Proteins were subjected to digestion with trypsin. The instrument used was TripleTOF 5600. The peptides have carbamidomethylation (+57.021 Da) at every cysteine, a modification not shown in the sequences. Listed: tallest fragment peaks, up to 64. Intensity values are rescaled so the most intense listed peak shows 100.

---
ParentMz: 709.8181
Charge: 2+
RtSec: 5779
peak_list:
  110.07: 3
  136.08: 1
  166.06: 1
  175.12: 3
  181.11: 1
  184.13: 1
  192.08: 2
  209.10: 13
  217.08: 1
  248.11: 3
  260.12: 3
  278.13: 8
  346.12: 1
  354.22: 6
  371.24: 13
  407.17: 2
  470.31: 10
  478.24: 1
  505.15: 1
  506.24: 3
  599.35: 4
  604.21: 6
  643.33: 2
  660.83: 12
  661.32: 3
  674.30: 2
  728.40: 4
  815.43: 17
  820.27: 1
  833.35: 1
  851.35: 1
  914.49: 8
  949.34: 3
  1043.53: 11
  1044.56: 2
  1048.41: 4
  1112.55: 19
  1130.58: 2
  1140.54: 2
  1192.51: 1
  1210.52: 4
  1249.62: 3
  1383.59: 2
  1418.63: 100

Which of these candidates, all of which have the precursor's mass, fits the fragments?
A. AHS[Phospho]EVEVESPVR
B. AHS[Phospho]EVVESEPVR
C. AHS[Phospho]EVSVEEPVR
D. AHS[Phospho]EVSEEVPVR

D, that is, AHS[Phospho]EVSEEVPVR.

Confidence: almost certain
Matched peaks:
H immonium	110.07
y1	175.12
a2	181.11
b2	209.10
b3-H3PO4	278.13
b6(2+)	346.12
y3-NH3	354.22
y3	371.24
b4-H3PO4	407.17
y4	470.31
b4	505.15
b5-H3PO4	506.24
y5	599.35
b5	604.21
precursor-H3PO4(2+)	660.83
y11(2+)	674.30
y6	728.40
y7	815.43
b7	820.27
b8-H3PO4	851.35
y8	914.49
b8	949.34
y9	1043.53
b9	1048.41
y10-H3PO4	1112.55
y10-H2O	1192.51
y10	1210.52
y11-H3PO4	1249.62
precursor	1418.63